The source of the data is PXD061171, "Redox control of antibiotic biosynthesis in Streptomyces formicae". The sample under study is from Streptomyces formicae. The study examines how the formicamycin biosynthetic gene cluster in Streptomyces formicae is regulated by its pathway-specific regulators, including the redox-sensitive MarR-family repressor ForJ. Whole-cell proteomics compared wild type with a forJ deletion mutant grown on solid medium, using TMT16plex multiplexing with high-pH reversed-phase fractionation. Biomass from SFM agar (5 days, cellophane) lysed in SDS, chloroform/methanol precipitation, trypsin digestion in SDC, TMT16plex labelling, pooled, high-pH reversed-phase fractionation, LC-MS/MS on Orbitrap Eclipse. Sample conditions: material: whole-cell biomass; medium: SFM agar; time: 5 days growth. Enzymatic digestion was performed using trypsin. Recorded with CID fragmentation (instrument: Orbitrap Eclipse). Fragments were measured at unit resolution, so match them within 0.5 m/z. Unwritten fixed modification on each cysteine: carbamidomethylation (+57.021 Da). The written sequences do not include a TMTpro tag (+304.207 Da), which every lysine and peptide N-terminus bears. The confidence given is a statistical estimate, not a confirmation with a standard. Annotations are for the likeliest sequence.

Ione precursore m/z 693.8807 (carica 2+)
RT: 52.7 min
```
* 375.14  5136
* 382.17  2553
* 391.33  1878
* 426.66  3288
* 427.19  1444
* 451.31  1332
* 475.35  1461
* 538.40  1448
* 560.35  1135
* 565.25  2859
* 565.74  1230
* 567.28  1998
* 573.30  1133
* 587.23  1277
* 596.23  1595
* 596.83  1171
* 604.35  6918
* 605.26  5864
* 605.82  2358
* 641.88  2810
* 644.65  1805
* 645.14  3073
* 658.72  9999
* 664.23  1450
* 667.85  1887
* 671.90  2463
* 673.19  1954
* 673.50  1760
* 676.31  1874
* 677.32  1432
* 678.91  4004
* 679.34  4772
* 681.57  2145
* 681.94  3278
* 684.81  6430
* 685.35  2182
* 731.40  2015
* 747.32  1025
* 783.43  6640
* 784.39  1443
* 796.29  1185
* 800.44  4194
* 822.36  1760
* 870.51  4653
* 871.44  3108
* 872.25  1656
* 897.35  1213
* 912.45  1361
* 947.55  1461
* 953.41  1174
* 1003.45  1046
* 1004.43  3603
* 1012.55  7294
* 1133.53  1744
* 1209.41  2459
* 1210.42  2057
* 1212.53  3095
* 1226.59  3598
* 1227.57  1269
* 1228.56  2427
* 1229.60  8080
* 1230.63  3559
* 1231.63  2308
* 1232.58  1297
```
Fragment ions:
mz,ion
375.14,y3
475.35,b2
587.23,y5
604.35,b3
684.81,parent-H2O++
783.43,y7
784.39,y7 isotope
800.44,b5
912.45,y8
1012.55,b7
1212.53,b9
Peptide matches:
* GLEPVPDAER	99%
Theoretical neutral mass: 1385.7475 Da | Precursor error: -0.5 ppm | Intensity explained: 26% | Backbone bonds with an ion: 5 of 9 | Protein: Cytosine/purine/uracil/thiamine/allantoin permease family protein (KY5_5763c, A0A291QGF5) | Taxon: Streptomyces formicae | Precursor neutral mass: 1385.747 Da | Stretches of unproven order: G1-L2, P4-V5, P6-D7, A8-E9